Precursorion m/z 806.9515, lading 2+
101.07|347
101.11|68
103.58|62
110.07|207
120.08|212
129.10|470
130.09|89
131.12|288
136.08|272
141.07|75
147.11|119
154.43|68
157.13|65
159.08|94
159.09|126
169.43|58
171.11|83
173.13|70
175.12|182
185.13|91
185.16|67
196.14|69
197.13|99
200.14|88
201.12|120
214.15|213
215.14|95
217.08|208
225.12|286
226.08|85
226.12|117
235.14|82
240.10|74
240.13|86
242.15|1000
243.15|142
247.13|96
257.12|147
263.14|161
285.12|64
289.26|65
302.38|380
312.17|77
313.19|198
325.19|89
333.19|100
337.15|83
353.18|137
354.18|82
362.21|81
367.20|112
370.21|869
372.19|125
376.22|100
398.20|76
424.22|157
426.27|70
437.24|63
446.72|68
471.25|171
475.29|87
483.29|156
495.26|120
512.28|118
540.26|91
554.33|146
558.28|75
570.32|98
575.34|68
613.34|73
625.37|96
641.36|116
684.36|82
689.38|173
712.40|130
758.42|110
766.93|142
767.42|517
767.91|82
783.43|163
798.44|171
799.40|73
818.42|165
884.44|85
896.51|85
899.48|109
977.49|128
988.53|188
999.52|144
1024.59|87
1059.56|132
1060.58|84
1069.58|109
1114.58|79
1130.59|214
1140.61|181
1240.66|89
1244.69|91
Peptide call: LQQIAAAVENKVTDL (0.99)
PTMs: none | Chemical formula: C70H121N19O24 | Precursor error: +3.3 ppm | Share of listed intensity explained: 38% | Bonds covered: 9 of 14 | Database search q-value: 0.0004 | Precursor neutral mass: 1611.888 Da | Residues the ladder does not order: L1-Q2, A7-V8, K11-T13, D14-L15
Fragment assignments:
  242.15 b2
  370.21 b3
  101.07 Imm-Q
  225.12 b2-NH3
  1130.59 y11
  214.15 a2
  313.19 int(QIA)
  988.53 y9
  689.38 y6
  798.44 precursor-NH3++
  471.25 int(VENK)
  818.42 y7
  483.29 b4
  554.33 b5
  353.18 b3-NH3
  1059.56 y10
  372.19 int(ENK)
  899.48 y8-H2O
  247.13 y2
  625.37 b6
  1060.58 y10 iso1
  354.18 int(ENK-H2O)
  613.34 y12-H2O++
  101.11 Imm-K
  575.34 y5

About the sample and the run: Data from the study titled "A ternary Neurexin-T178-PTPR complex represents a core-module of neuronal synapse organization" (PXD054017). Organisms in this study: Mus musculus and Rattus norvegicus. The sample: material: brain membrane fraction; treatment: none (input membranes); method: Q Exactive HF-X, HCD top25. Peptides were generated by digestion with trypsin. Fragmented using HCD.